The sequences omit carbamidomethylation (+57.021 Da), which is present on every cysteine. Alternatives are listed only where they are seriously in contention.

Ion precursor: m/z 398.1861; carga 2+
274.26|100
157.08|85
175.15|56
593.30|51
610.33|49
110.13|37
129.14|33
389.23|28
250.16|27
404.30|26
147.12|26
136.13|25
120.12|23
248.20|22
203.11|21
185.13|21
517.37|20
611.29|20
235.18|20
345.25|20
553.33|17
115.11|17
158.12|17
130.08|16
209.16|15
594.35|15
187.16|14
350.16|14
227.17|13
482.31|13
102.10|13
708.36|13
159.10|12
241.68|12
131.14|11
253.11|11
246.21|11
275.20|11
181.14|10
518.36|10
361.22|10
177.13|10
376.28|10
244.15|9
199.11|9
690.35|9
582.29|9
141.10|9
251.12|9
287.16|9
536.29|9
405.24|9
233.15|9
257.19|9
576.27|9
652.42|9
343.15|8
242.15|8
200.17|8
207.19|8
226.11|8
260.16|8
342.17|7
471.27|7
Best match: SDGFDVR
Confidence: secure
Mods: none | Molecular formula: C33H50N10O13 | Error: +2.2 ppm | Source protein: Small GTP-binding protein (Nmar_0684, A9A491) | Residues: 53-59 | Organism: Nitrosopumilus maritimus | Neutral mass: 794.358 Da
Peak annotations: 120.12 -> F immonium | 157.08 -> y1-H2O | 175.15 -> y1 | 185.13 -> b2-H2O | 203.11 -> b2 | 242.15 -> b3-H2O | 257.19 -> y2-NH3 | 260.16 -> b3 | 274.26 -> y2 | 536.29 -> y4 | 576.27 -> y5-NH3 | 593.30 -> y5 | 594.35 -> y5+i | 690.35 -> y6-H2O | 708.36 -> y6

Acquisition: The sample under study is from Nitrosopumilus maritimus SCM1. The proteins had been digested by trypsin. Instrument of acquisition: Orbitrap Fusion. Fragment masses are of low resolution, good to about 0.5 m/z.